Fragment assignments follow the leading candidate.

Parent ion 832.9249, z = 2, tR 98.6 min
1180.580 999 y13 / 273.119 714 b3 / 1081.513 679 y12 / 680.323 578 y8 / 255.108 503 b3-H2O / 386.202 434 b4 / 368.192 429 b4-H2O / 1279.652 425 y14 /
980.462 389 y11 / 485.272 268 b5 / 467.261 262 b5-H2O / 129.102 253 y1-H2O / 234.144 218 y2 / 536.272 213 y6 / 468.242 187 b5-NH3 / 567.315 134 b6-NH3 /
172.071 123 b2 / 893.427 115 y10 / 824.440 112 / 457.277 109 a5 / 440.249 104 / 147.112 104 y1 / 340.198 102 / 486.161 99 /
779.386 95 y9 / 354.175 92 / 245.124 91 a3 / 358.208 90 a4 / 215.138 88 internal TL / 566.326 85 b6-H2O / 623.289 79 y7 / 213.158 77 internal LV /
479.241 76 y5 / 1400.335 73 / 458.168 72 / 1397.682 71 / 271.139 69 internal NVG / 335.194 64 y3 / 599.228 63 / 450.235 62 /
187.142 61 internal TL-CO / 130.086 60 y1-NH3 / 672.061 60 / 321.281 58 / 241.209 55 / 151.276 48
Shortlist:
- GNTLVVTSNVGSGGSTSK, probability 99%
PTMs: none; Formula: C67H117N21O28; Monoisotopic mass: 1663.8377 Da; Precursor error: -1.5 ppm; Explained intensity: 88%; Cleavages seen: 15 of 17; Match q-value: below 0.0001; Order not fixed by the main ion series: G1-N2, G14-S15

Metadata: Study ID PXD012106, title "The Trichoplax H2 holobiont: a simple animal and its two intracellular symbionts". Taxonomy: Trichoplax sp. H2. Sample details: material: whole animals. Digest: trypsin. Tandem mass spectra were obtained on Q Exactive by means of HCD fragmentation.